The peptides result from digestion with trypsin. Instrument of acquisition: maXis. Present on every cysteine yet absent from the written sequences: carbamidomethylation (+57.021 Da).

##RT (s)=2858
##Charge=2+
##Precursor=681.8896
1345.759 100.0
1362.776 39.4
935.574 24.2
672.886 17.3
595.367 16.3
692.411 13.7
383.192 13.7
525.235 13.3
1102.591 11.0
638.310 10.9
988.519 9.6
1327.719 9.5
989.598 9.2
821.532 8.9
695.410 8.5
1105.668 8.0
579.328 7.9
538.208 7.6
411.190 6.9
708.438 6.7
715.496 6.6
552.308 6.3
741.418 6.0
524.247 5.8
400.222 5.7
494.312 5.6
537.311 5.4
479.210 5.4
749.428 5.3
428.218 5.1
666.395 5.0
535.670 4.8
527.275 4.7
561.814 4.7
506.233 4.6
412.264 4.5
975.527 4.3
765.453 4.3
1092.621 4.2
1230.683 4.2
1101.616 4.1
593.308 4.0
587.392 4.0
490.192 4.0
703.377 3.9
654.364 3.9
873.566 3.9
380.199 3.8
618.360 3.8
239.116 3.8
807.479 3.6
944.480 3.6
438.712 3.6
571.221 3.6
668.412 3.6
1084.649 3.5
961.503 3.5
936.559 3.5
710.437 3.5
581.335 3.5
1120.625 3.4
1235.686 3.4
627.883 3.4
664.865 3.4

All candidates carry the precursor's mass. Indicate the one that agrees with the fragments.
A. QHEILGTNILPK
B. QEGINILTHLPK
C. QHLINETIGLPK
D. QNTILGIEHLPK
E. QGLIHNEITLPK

B, sequence QEGINILTHLPK. Matching the b and y ions to the spectrum gives 0 for A, 7 for B, 0 for C, 1 for D and 0 for E.

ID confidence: almost certain, 99%
Assignments:
494.312	y4
595.367	y5
708.438	y6
821.532	y7
935.574	y8
1105.668	y10
428.218	b4
411.190	b4-NH3
524.247	b5-H2O
525.235	b5-NH3
638.310	b6-NH3
988.519	b9-H2O
1101.616	b10-H2O
1102.591	b10-NH3
400.222	a4
672.886	p-H2O^2+
1362.776	p